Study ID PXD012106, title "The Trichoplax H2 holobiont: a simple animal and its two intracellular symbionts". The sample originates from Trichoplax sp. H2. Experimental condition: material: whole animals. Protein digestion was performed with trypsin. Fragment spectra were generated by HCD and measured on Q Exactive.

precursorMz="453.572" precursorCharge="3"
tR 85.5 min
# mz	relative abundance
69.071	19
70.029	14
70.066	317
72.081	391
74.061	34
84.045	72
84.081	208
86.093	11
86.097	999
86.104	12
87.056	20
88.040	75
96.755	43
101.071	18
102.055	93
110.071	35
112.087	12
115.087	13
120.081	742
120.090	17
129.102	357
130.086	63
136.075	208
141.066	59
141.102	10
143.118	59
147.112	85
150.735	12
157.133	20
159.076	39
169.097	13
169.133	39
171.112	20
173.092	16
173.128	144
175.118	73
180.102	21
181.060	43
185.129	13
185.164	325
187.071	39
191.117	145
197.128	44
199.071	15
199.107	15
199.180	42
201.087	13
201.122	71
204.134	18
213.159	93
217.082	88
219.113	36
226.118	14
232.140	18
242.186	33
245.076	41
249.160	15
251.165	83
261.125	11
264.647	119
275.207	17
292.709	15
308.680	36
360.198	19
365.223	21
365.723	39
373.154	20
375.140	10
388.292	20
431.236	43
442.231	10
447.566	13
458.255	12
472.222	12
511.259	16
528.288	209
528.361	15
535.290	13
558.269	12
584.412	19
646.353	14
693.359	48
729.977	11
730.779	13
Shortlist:
- SLASTNSGLPANAR: 90%
Mods: none
Elemental formula: C55H95N19O21
Calculated mass: 1357.6950 Da
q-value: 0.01
Order not shown by the fragments: S1-L2, A3-L9, N12-A13
What each peak is:
- y1, 175.118
- y3, 360.198
- y4, 431.236
- y5, 528.288
- y5++, 264.647
- b2, 201.122
- y5-NH3, 511.259
- b5-H2O, 442.231
- a2, 173.128
- p-H2O+++, 447.566
- imm(P), 70.066
- imm(T), 74.061
- imm(L/I), 86.097
- imm(N), 87.056
- imm(R-NH3), 112.087